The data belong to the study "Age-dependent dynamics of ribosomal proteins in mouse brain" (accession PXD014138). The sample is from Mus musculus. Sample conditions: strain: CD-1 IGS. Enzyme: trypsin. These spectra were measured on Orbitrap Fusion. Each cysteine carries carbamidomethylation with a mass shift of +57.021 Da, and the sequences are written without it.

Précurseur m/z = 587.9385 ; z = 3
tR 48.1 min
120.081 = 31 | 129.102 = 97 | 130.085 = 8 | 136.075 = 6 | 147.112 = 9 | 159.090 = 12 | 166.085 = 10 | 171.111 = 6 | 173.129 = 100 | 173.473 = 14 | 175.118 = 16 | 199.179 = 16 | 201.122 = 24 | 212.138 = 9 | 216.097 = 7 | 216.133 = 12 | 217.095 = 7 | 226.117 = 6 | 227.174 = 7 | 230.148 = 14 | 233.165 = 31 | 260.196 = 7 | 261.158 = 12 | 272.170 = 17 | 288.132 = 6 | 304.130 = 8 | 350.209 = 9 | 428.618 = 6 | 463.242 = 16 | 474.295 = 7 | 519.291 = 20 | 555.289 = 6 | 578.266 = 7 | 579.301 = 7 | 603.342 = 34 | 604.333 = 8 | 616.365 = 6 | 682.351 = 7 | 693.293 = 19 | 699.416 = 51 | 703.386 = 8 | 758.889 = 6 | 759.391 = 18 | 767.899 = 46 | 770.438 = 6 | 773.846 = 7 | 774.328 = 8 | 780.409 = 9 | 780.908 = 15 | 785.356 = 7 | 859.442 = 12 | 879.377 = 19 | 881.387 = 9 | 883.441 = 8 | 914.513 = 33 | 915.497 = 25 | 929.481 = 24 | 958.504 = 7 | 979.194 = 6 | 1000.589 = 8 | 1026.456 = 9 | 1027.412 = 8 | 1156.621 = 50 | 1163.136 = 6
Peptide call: SKFSASQFWDDCRK - very likely, 90%
PTMs: only the fixed ones | Monoisotopic mass: 1760.7941 Da | Precursor mass error: -0.2 ppm | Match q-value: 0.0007 | From protein: Long-chain fatty acid transport protein 2 (Slc27a2, O35488) | Taxon: Mus musculus | Order not fixed by the main ion series: S1-K2, F3-Q7, C12-R13
Fragment ions:
| m/z | ion |
|---|---|
| 129.102 | y1-H2O |
| 120.081 | imm F |
| 693.293 | y5 |
| 879.377 | y6 |
| 463.242 | y3 |
| 159.090 | imm W |
| 216.133 | b2 |
| 147.112 | y1 |
| 1026.456 | y7 |
| 130.085 | y1-NH3 |
| 883.441 | b8 |
| 773.846 | y12++ |
| 578.266 | y4 |